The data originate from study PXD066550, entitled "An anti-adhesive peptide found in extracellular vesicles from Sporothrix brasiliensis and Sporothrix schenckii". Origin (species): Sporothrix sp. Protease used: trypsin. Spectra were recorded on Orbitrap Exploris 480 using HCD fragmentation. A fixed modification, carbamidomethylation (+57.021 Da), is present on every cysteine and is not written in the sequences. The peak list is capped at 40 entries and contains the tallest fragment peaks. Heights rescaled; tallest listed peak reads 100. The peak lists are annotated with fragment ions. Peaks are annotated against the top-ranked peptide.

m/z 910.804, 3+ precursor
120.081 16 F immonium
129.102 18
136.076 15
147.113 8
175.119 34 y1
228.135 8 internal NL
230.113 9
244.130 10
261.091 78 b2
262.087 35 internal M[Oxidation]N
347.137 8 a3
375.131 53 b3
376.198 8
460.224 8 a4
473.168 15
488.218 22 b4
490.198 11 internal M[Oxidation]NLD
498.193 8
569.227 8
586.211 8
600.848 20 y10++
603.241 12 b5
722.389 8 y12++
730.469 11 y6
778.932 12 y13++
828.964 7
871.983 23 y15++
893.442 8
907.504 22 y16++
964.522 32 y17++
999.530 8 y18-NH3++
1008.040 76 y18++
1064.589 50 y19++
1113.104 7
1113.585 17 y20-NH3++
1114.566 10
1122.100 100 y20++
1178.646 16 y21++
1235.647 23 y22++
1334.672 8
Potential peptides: {"[Acetyl]-AM[Oxidation]NLDLSNASVIQDEQGRPFIVVR": "near certain, 99%"}
Modifications: acetylation on the N-terminus and oxidation on M2
Theoretical neutral mass: 2729.3807 Da
Intensity explained: 83%
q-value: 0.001
Precursor neutral mass: 2729.390 Da